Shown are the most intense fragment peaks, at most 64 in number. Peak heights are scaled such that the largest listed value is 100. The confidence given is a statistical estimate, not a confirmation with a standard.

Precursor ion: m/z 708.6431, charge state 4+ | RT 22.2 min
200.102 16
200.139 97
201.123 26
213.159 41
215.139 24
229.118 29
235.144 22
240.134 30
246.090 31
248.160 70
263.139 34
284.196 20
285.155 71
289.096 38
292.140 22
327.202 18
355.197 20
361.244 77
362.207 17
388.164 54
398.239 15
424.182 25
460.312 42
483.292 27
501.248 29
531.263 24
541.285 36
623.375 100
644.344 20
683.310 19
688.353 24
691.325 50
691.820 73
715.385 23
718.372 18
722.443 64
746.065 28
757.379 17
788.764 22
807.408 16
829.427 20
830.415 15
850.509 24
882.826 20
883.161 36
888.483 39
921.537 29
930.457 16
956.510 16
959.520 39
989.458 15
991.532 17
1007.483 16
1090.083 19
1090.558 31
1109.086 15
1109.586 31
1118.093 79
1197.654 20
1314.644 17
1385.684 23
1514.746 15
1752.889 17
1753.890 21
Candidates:
  GQVLAKPGSIKPH(cam)TYFEAQVYVLTK, 50%
  GQVLAKPGSIK(cam)PHTYFEAQVYVLTK, 15%
Same sequence; the site is what is uncertain.
Labelled peaks, assuming the first:
- 623.375: y5
- 1118.093: y19^2
- 361.244: y3
- 285.155: b3
- 248.160: y2
- 722.443: y6
- 460.312: y4
- 883.161: y23^3 M+1
- 1109.586: y19-NH3^2
- 921.537: y8
- 483.292: internal PGSIK
- 850.509: y7
- 1753.890: y14 M+1
- 1197.654: y10
- 355.197: internal PGSI
- 284.196: internal VLA
- 882.826: y23^3
- 991.532: b18^2
- 362.207: internal VYV
- 1752.889: y14
- 1109.086: y19-H2O^2
- 398.239: b4

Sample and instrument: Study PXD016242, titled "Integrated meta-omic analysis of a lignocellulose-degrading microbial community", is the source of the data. Recorded for this sample: organism: SEM1b microbial consortium (Ruminiclostridium thermocellum, Coprothermobacter proteolyticus, Methanothermobacter thermautotrophicus and others); material: cells from culture; medium: spruce cellulose medium; time: 13 h. The sample was digested using trypsin. The mass spectrometer used was Q Exactive, with HCD as the fragmentation method.